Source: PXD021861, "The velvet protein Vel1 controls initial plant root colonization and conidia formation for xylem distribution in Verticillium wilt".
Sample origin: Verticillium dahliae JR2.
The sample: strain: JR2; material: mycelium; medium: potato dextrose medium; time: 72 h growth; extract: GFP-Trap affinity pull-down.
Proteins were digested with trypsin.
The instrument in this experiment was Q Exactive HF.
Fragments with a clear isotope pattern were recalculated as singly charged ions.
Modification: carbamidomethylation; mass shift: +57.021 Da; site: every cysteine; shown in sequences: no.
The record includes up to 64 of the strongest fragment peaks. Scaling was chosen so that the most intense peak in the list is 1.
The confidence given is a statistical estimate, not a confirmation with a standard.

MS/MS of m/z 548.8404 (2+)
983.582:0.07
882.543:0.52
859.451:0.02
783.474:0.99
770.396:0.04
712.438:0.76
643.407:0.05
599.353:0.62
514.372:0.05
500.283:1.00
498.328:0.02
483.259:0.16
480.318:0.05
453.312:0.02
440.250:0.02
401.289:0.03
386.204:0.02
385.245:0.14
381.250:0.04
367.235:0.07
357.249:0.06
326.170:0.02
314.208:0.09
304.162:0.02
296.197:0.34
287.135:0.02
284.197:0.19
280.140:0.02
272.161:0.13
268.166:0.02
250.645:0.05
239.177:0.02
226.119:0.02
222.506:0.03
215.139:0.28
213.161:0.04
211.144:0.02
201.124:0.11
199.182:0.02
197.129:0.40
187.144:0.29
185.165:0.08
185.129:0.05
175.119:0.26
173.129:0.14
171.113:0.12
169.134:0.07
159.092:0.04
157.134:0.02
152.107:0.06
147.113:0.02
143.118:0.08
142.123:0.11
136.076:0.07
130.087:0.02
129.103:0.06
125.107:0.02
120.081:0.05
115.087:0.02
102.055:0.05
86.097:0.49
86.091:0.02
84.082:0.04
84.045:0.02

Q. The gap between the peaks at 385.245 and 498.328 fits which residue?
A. They sit 113.083 apart, and that matches leucine or isoleucine (L/I) (residue mass 113.084).

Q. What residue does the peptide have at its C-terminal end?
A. The residue is arginine (R).

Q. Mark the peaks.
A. 175.12 = y1 | 304.16 = y2 | 500.28 = y4 | 599.35 = y5 | 712.44 = y6 | 783.47 = y7 | 882.54 = y8 | 983.58 = y9 | 215.14 = b2 | 314.21 = b3 | 385.25 = b4 | 498.33 = b5 | 287.14 = y2-NH3 | 386.20 = y3-NH3 | 483.26 = y4-NH3 | 197.13 = b2-H2O | 296.20 = b3-H2O | 367.24 = b4-H2O | 480.32 = b5-H2O | 187.14 = a2 | 357.25 = a4 | 143.12 = internal VA-CO | 157.13 = internal AL-CO | 171.11 = internal VA | 173.13 = internal TV-CO | 185.13 = internal AL | 185.17 = internal LV-CO | 201.12 = internal TV | 213.16 = internal LV | 272.16 = internal TVA | 284.20 = internal VAL | 326.17 = internal PVE | 381.25 = internal ALVP | 84.05 = imm(E-H2O) | 86.10 = imm(L/I) | 102.06 = imm(E)

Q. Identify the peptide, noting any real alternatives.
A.
1) LTVALVPVER: 0.99

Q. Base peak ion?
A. The signal at m/z 500.283 is annotated y4: the last 4 residues (PVER), charge 1+.

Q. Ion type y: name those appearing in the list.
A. y1, y2, y4, y5, y6, y7, y8 and y9.

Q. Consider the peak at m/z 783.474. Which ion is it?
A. The ion y7 gives the peak at m/z 783.474; it corresponds to the last 7 residues (ALVPVER), charge 1+.

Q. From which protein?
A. Uncharacterized protein (BJF96_g9343, A0AA45AHW3), residues 182 to 191; it is shared, with other genes numbering 1.